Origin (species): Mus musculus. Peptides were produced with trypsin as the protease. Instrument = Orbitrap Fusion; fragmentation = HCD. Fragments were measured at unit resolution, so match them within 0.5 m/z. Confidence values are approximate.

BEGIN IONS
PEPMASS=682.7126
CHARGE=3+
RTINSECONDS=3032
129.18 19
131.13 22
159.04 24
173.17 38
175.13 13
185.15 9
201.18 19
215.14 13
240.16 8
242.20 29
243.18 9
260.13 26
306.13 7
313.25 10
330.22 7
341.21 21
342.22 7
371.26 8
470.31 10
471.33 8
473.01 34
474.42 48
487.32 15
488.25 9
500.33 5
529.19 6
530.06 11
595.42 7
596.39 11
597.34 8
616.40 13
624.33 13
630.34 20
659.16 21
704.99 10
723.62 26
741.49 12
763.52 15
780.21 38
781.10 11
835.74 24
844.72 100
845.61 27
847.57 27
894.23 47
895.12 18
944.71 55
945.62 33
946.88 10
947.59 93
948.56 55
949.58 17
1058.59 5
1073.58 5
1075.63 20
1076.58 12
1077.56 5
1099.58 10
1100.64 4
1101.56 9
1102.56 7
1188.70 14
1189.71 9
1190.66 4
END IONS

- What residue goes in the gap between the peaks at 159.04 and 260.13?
  Here the gap is 101.09, a match for threonine (T) with its residue mass of 101.05.

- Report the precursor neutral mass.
  A neutral mass of 2045.116 Da follows from (m/z − 1.00728) × 3.

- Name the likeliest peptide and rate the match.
  #1 SATVELEKLQPSFEALKR [0.99]

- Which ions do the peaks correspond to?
  131.13 a2
159.04 b2
175.13 y1
242.20 b3-H2O
260.13 b3
341.21 b4-H2O
470.31 b5-H2O or y4-NH3
474.42 y8^2
487.32 y4
529.19 y9-H2O^2
616.40 y5
630.34 y16^3
659.16 y11^2
723.62 y12^2
763.52 y6
780.21 y13^2
844.72 y14^2
894.23 y15^2
944.71 y16^2
947.59 y8
948.56 y8+i
1058.59 y9-NH3
1075.63 y9
1076.58 y9+i
1099.58 b10
1100.64 b10+i
1188.70 y10
1189.71 y10+i